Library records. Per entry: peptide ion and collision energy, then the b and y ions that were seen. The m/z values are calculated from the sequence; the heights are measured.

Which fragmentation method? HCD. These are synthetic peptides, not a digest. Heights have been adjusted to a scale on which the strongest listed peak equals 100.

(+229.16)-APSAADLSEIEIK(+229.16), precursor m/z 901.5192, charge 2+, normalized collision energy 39
301.207   100 b1, 376.276   64 y1, 489.360   37 y2, 742.393   36 b6, 618.402   25 y3, 731.486   15 y4,
556.329   13 b4, 947.561   12 y6, 485.292   11 b3, 1060.645   11 y7, 1071.552   11 b9, 627.366   8 b5,
855.477   7 b7, 1313.679   6 b11, 860.529   5 y5, 942.509   5 b8, 1501.831   5 y12, 398.260   4 b2,
1175.672   4 y8, 1184.636   4 b10, 1246.709   3 y9, 751.419   1 y12++, 1317.746   1 y10, 1404.778   1 y11,
1426.763   1 b12

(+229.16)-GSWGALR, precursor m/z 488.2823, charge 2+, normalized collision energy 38
175.119   100 y1, 688.362   93 b5, 617.324   71 b4, 689.373   33 y6, 801.446   17 b6, 374.224   14 b2,
560.303   11 b3, 416.262   8 y4, 602.341   8 y5, 287.192   7 b1, 288.203   5 y2, 359.240   2 y3

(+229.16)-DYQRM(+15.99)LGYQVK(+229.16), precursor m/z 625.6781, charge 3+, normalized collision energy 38
376.276   100 y1, 345.197   73 b1, 475.344   57 y2, 508.260   36 b2, 396.714   32 b4++, 603.403   30 y3,
636.319   27 b3, 823.488   21 y5, 766.466   11 y4, 792.420   9 b4, 936.572   8 y6, 470.231   2 b5++,
765.919   1 y10++

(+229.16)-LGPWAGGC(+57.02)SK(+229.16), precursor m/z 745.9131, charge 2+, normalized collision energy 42
343.254   100 b1, 400.276   86 b2, 737.381   67 y5, 808.418   49 y6, 376.276   44 y1, 463.308   32 y2,
683.408   32 b4, 680.360   26 y4, 1148.572   19 y9, 754.445   18 b5, 623.338   17 y3, 994.498   13 y7,
1091.551   12 y8, 497.328   8 b3, 811.466   7 b6, 868.488   6 b7, 1028.519   3 b8

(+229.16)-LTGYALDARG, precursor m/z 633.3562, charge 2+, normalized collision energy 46
303.178   100 y3, 501.323   19 b3, 664.387   19 b4, 343.254   17 b1, 735.424   12 b5, 444.302   8 b2,
232.140   6 y2, 418.204   3 y4, 963.535   3 b7, 822.410   2 y8, 923.458   2 y9, 602.326   1 y6,
765.389   1 y7, 848.508   1 b6

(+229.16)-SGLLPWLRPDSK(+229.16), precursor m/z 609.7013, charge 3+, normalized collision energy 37
600.392   100 b4, 675.387   91 y4, 682.898   85 b10++, 463.308   81 y2, 487.308   41 b3, 576.858   33 b8++,
883.524   26 b6, 614.356   25 y8++, 755.951   21 y11++, 338.197   13 y4++, 376.276   13 y1, 1227.705   12 y8,
317.202   10 b1, 578.335   10 y3, 670.898   10 y9++, 374.224   9 b2, 996.608   7 b7, 726.414   6 b11++,
472.790   5 y6++, 416.248   4 y5++, 697.445   4 b5, 727.440   4 y10++, 565.830   2 y7++, 831.489   2 y5

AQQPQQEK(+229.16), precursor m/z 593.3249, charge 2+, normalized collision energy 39
858.488   100 y5, 200.103   72 b2, 376.276   70 y1, 633.377   64 y3, 505.318   43 y2, 761.435   23 y4,
429.748   17 y5++, 328.162   16 b3

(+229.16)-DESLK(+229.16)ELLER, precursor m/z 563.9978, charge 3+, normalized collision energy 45
175.119   100 y1, 580.832   59 b6++, 516.310   37 b5++, 561.272   34 b3, 345.197   30 b1, 530.330   23 y4,
474.240   21 b2, 674.356   18 b4, 637.374   14 b7++, 304.162   9 y2, 673.398   9 y9++, 417.246   8 y3,
659.372   8 y5, 758.437   8 b9++, 608.877   5 y8++, 693.916   3 b8++, 330.190   2 y5++, 508.819   2 y6++,
565.361   2 y7++, 1016.630   2 y6

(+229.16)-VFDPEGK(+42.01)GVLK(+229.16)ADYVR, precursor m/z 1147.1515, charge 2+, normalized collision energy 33
591.334   100 b3, 851.988   75 y13++, 437.251   25 y3, 1702.969   23 y13, 329.239   21 b1, 175.119   18 y1,
476.307   8 b2, 817.429   7 b5, 738.940   6 y11++, 1249.747   5 y9, 1476.874   5 y11, 929.030   4 b13++,
1060.096   4 b15++, 623.315   3 y5, 980.573   3 y6, 983.036   3 y15++, 1044.556   3 b7, 1093.657   3 y7,
274.187   2 y2, 835.998   2 b11++, 1670.988   2 b11

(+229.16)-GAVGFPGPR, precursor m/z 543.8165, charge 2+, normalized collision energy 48
514.319   100 b4, 358.229   69 b2, 457.297   38 b3, 287.192   33 b1, 426.246   32 y4, 175.119   29 y1,
661.387   25 b5, 272.172   15 y2, 329.193   7 y3, 630.336   6 y6, 573.314   4 y5, 729.404   4 y7,
815.461   3 b7, 800.441   2 y8

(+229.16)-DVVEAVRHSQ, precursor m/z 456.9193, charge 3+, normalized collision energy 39
444.266   100 b2, 345.197   73 b1, 543.334   45 b3, 499.795   43 b7++, 672.377   30 b4, 697.374   21 y6,
147.076   17 y1, 743.414   16 b5, 826.417   15 y7, 234.108   11 y2, 527.268   11 y4, 626.337   11 y5,
568.325   9 b8++, 371.167   8 y3, 842.482   7 b6, 611.841   4 b9++, 463.246   2 y8++, 925.485   2 y8,
313.672   1 y5++, 349.191   1 y6++, 413.712   1 y7++

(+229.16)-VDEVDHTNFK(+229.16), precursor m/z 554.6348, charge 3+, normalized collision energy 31
787.404   100 b5, 637.387   61 y3, 738.435   53 y4, 462.735   30 b6++, 523.344   30 y2, 513.259   21 b7++,
376.276   19 y1, 573.308   17 b3, 672.377   12 b4, 444.266   10 b2, 438.250   9 y5++, 570.280   8 b8++,
924.462   8 b6, 545.298   4 y7++, 329.239   3 b1, 495.764   3 y6++, 643.814   3 b9++, 875.494   3 y5,
990.521   3 y6